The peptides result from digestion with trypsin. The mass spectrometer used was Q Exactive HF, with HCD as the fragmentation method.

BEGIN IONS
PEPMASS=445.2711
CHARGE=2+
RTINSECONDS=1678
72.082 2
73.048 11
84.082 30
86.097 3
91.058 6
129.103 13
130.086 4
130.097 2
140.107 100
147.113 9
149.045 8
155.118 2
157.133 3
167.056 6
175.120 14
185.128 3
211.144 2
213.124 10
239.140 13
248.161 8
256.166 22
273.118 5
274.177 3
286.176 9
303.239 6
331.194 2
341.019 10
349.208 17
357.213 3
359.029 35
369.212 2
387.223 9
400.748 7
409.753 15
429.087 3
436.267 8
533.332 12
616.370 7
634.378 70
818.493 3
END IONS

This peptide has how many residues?
7 residues long.

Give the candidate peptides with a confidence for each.
#1 AK[+56.0262]TK[+56.0262]TTK - 90%

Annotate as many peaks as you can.
ion	m/z
y5	634.378
imm. K-NH3	84.082
b2	256.166
y3	349.208
y6++	409.753
b2-NH3	239.140
y1-H2O	129.103
y4	533.332
int. K[+56.0262]T	286.176
int. TK[+56.0262]T	387.223
y1	147.113
parent-H2O++	436.267
y2	248.161
y6-H2O++	400.748
y5-H2O	616.370
y1-NH3	130.086
y6	818.493
b3	357.213
int. TK[+56.0262]T-H2O	369.212
y3-H2O	331.194

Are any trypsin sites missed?
No missed sites.